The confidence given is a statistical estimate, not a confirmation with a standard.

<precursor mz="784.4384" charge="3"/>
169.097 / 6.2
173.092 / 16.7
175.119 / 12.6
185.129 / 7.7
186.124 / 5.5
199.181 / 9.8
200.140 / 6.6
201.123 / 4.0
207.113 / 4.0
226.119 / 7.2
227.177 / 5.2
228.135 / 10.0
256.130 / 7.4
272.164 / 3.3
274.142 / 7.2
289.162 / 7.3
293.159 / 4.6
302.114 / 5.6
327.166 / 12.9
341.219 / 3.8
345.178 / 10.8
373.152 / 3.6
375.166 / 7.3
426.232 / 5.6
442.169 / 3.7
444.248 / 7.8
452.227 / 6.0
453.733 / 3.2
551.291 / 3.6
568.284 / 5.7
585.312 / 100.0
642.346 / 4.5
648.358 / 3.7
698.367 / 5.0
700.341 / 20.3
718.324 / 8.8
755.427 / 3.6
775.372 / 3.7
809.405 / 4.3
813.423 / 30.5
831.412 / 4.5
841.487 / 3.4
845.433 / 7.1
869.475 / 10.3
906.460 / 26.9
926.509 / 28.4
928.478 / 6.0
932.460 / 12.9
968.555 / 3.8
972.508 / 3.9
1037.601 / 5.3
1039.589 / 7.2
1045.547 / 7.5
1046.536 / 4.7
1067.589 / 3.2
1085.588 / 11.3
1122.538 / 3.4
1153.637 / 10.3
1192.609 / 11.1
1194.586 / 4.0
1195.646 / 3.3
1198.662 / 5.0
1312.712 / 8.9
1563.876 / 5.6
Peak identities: b2 173.092 | y1 175.119 | internal II-CO 199.181 | internal IN-CO 200.140 | internal VT 201.123 | internal PQ 226.119 | internal II 227.177 | internal IN 228.135 | b3-H2O 256.130 | b3 274.142 | y2 289.162 | y5++ 293.159 | b4-H2O 327.166 | internal IIN 341.219 | b4 345.178 | b5-H2O 426.232 | b5 444.248 | y5-NH3 568.284 | y5 585.312 | y6 700.341 | y7 813.423 | y8 926.509 | b10 972.508 | y9 1039.589 | b11 1085.588 | y10 1153.637 | b12 1198.662 | b13 1312.712 | y14 1563.876
Ranking: {"TATAVTDKPSIINILIDPQANR": "almost certain, 99%"}
Modifications: none
Chemical formula: C102H175N29O34
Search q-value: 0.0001
From protein: 2-hydroxyacyl-CoA lyase (692884, Q2F5Z5)
Residues: 559-580
Organism: Bombyx mori
Order not shown by the fragments: T1-A2, T6-K8, P9-S10, P18-A20

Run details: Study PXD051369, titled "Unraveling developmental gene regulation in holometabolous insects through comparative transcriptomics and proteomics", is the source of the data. Material from Bombyx mori was analysed. Conditions of this sample: material: whole animal; time: egg, freshly laid (white); stage: egg. Cleaved with trypsin. Instrument: Orbitrap Exploris 480, HCD.